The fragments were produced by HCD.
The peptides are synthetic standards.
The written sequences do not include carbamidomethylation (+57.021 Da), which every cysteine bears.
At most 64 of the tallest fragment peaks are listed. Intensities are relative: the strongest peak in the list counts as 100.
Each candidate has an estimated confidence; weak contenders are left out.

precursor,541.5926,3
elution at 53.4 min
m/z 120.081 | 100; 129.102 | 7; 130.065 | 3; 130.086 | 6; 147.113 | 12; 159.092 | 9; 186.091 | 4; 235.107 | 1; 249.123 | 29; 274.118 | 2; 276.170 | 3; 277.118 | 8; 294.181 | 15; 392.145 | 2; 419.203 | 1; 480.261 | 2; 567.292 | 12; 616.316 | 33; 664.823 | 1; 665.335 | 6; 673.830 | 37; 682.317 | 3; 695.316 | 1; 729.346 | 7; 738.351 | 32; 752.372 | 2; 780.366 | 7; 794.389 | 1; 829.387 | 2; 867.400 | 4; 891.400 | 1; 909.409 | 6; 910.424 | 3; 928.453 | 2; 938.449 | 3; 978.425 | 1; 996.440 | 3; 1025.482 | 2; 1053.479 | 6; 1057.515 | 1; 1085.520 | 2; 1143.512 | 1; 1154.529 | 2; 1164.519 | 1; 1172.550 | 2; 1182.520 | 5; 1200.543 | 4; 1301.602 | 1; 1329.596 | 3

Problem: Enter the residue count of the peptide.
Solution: The peptide is 12 residues long.

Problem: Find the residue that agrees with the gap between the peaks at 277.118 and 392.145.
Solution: Measured gap 115.027 versus residue mass 115.027: a match to aspartate (D).

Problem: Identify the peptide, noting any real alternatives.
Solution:
- FEDFRVFDSWFK: firm

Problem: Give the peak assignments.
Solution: 120.081 immonium F, 673.830 y10++, 616.316 y9++, 738.351 y11++, 249.123 a2, 294.181 y2, 567.292 y4, 147.113 y1, 159.092 immonium W, 277.118 b2, 129.102 y1-H2O, 729.346 y11-H2O++, 130.086 y1-NH3, 682.317 y5, 1329.596 b10, 276.170 y2-H2O, 829.387 y6, 392.145 b3, 274.118 internal-SW, 480.261 y3, 928.453 y7, 1301.602 a10, 1143.512 b9, 419.203 internal-DFR, 695.316 b5, 794.389 b6, 664.823 y10-H2O++

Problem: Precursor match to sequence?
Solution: Error -0.3 ppm vs. calculated m/z 541.5928.